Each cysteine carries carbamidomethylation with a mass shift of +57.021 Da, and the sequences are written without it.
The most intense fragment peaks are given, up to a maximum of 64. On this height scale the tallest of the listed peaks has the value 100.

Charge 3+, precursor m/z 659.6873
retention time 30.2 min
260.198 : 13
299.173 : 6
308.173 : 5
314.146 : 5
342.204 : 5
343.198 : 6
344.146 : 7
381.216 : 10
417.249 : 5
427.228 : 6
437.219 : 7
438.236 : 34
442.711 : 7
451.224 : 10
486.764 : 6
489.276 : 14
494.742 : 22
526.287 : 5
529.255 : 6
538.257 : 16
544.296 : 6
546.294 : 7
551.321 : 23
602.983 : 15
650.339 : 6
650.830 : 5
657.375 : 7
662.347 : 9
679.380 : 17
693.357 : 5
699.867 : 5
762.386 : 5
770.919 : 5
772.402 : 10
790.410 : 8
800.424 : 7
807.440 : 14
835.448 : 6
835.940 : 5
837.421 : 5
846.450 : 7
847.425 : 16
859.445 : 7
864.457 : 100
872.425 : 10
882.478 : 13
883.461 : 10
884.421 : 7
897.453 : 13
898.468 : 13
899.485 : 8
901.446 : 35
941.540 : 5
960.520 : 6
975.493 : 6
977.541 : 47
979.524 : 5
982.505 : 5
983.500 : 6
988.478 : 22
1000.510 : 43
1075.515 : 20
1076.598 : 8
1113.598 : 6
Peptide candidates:
1. WKTQLDEVLGQQIGFSK (0.99)
Modified residues: none | Chemical formula: C90H141N23O27 | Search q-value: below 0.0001 | From protein: 5'-nucleotidase family protein (MXAN_2470, Q1D9I3) | Species: Myxococcus xanthus | Neutral mass: 1976.040 Da
Interpreted peaks: internal LGQ 299.173, internal GQQ 314.146, internal EVL 342.204, internal TQL 343.198, internal DEV 344.146, y3 381.216, y4 438.236, b7-NH3²⁺ 442.711, b7²⁺ 451.224, y9²⁺ 489.276, y5 551.321, b5 657.375, y6-NH3 662.347, y6 679.380, b6 772.402, y7-NH3 790.410, y7 807.440, y8-H2O 846.450, y8 864.457, b7-NH3 884.421, b7 901.446, y9-NH3 960.520, y9 977.541, b8-H2O 982.505, b8-H2O+i 983.500, b8 1000.510, b9 1113.598
Likely also present: MLSPEDMVELR, charge 2, m/z 660.32; its peaks: y3 417.249, y6 762.386, y8 988.478, y9 1075.515

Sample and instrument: The sample was sourced from Myxococcus xanthus DK 1622. Recorded for this sample: strain: DK1622 background; material: cells. Digestion enzyme: trypsin. Instrument and fragmentation method: Orbitrap Exploris 480, HCD.